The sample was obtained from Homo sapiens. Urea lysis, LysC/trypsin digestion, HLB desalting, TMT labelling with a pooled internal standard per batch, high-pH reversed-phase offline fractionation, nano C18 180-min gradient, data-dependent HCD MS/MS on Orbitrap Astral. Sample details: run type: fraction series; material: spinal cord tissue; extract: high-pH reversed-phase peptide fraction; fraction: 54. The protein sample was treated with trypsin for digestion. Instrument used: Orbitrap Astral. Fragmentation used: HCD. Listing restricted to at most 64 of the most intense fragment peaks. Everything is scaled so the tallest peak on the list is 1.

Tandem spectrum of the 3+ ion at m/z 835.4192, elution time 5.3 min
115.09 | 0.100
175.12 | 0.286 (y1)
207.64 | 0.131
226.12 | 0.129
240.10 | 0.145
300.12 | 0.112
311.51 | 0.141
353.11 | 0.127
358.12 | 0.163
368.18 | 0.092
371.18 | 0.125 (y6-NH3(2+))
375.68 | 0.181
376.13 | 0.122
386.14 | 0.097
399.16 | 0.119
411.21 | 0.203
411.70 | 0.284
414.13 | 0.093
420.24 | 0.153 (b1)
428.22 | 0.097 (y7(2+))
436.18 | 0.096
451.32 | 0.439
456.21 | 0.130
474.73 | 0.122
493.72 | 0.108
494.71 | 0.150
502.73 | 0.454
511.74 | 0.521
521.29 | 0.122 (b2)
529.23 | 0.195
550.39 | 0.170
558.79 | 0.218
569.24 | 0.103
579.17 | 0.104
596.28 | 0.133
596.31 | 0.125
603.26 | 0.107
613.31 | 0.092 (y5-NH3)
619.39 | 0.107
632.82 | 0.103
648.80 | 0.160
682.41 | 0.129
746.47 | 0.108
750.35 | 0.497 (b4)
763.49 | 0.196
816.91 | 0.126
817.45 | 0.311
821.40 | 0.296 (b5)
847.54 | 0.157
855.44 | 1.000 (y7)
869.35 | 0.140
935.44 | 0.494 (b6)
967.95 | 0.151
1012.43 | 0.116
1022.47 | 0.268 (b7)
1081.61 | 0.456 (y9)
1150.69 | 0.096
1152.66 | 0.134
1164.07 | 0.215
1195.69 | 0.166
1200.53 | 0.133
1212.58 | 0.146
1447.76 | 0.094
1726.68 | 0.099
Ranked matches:
1) (+304.21)-N(+0.98)TNDANSC(+57.02)QIIIPQNQVNR (confidence 0.99)
Mods: a TMTpro tag on the N-terminus, deamidation on N1 and carbamidomethylation on C8 | Formula: C96[13C]7H171N31[15N]2O37S | Calculated mass: 2503.2410 Da | Precursor mass error: -2.1 ppm | Bonds covered: 9 of 18 | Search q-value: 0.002 | Measured neutral mass: 2503.236 Da | Residues whose order the peaks leave open: N3-D4, C8-I10, P13-N18